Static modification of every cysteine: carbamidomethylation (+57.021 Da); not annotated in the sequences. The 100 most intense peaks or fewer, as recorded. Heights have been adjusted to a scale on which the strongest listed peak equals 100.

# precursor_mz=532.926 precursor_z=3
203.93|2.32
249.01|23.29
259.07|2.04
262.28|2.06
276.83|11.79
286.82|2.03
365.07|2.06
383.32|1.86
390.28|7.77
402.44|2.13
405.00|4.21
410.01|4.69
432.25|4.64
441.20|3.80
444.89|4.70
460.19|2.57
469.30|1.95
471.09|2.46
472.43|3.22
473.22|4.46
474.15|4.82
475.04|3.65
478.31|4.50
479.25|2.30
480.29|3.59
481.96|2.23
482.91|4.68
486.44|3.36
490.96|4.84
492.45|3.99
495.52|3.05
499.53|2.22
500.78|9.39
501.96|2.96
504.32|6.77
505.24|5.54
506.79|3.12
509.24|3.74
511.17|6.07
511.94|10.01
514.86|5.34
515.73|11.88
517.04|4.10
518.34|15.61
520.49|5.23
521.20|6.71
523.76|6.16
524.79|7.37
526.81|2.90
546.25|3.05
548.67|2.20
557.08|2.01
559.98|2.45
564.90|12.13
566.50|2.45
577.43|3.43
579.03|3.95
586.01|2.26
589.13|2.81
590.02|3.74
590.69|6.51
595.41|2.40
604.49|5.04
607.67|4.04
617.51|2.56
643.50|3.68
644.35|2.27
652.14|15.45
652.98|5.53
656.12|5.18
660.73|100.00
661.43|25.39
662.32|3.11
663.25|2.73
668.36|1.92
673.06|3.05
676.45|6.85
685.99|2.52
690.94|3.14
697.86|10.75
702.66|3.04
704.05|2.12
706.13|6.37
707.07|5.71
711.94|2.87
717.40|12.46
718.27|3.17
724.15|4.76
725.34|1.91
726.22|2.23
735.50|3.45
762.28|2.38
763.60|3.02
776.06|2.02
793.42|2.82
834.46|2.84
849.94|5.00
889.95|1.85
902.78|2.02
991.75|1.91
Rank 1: YLDNEKSASAQQSR, 99%
Modifications: none | Elemental formula: C65H105N21O26 | Monoisotopic mass: 1595.7540 Da | Bonds covered: 7 of 13 | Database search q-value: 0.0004 | Neutral mass: 1595.756 Da | Residues the ladder does not order: D3-K6, S7-A8, S9-A10, S13-R14
What each peak is: 262.28 [y2 +SR], 390.28 [y3 +Q], 518.34 [y4 +Q], 676.45 [y6 +SA], 834.46 [y8 +SA], 660.73 [y12^2], 717.40 [y13^2 +L], 652.14 [y12-H2O^2]

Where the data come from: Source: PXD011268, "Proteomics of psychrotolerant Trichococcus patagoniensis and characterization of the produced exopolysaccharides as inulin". Source species: Trichococcus patagoniensis. Recorded for this sample: strain: DSM 18806T; material: cells; treatment: growth at 30 °C; extract: French press lysate, in-gel tryptic digest; fraction: gel slice b. Digested with trypsin. Recorded with CID fragmentation (instrument: LTQ Orbitrap). Expect fragment mass errors of up to 0.5 m/z.